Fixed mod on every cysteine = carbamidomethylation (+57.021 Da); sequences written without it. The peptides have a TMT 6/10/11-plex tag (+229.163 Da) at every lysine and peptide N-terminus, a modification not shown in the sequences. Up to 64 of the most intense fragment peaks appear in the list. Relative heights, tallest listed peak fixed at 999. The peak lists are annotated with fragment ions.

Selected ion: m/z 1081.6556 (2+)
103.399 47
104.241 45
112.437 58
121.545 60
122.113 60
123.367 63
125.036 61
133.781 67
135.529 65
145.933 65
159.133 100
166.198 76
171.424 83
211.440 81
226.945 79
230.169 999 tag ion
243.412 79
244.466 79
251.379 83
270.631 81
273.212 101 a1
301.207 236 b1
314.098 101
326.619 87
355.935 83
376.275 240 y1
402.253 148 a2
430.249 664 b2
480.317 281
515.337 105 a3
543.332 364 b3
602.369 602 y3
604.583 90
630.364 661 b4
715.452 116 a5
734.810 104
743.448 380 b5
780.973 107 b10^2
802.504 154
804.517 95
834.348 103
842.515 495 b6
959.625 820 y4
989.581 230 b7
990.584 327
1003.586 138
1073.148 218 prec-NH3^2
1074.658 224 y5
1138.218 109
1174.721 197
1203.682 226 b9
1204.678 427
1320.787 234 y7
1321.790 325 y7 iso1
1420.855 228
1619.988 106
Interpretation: AELSLVFVDKPEK, 0.99
Modified residues: only the fixed ones | Elemental formula: C92[13C]12H171N18[15N]3O27 | Calculated monoisotopic mass: 2161.2967 Da | Cleavages seen: 11 of 12 | From protein: Long-chain-fatty-acid--CoA ligase (ACSL1, A0ABI7X0R7) | Position in protein: 193-205 | Protein's organism: Felis catus | Residues whose order the peaks leave open: P11-E12

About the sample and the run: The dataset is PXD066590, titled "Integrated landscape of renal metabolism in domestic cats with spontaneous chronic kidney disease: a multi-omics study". Organism(s): Felis catus. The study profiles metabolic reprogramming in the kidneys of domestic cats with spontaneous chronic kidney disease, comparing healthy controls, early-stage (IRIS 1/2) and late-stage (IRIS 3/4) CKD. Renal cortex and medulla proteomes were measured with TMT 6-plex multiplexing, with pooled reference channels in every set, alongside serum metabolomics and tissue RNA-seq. Recorded for this sample: material: kidney cortex. Protease used: trypsin. The experiment used Orbitrap Fusion Lumos as its mass spectrometer.